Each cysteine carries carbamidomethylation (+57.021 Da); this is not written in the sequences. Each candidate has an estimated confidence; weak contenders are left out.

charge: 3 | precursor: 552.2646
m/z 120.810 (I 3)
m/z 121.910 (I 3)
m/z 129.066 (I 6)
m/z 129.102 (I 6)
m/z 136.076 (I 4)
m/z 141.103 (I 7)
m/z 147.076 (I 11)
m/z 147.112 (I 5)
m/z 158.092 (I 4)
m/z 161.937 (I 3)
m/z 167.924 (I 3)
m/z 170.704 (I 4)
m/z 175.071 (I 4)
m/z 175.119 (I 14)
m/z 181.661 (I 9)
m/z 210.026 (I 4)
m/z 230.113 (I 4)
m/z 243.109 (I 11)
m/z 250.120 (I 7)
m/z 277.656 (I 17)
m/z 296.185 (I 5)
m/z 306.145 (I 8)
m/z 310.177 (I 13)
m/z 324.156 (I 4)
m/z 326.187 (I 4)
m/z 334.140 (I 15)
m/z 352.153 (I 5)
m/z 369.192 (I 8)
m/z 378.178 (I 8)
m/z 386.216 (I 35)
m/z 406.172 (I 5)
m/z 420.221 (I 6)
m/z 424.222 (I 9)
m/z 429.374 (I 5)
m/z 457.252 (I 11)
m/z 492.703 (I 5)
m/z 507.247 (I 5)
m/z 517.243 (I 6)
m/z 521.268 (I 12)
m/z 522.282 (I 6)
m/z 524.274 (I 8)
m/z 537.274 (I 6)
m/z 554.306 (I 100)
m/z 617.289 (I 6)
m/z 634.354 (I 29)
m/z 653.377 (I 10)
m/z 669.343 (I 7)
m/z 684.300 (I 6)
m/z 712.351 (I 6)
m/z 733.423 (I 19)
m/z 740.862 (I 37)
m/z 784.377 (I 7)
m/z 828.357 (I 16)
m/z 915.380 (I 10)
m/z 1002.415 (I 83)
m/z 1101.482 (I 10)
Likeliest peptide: SSGSARPDEDVPAPNR (99%)
Chemical formula: C66H107N23O27 | Theoretical neutral mass: 1653.7707 Da | Precursor mass error: +0.8 ppm | Explained intensity: 55% | Backbone bonds with an ion: 8 of 15 | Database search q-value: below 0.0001 | Species: Mycobacterium tuberculosis | Observed mass: 1653.772 Da | Order taken from the database: S4-D10, P14-N15
Identified fragments:
- y1 +R, 175.119
- y3 +PN, 386.216
- y4 +A, 457.252
- y5 +P, 554.306
- y5++, 277.656
- y6 +V, 653.377
- y13++, 712.351
- y14++ +G, 740.862
- y15++ +S, 784.377
- b2 +SS, 175.071
- b10, 1002.415
- b11 +V, 1101.482
- y1-NH3, 158.092
- y3-NH3, 369.192
- y5-NH3, 537.274
- b10-H2O++, 492.703
- a2, 147.076

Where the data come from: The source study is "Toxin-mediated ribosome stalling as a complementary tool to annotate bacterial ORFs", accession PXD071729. Sample from Mycobacterium tuberculosis H37Rv. Protease: trypsin. Acquired on Orbitrap Eclipse.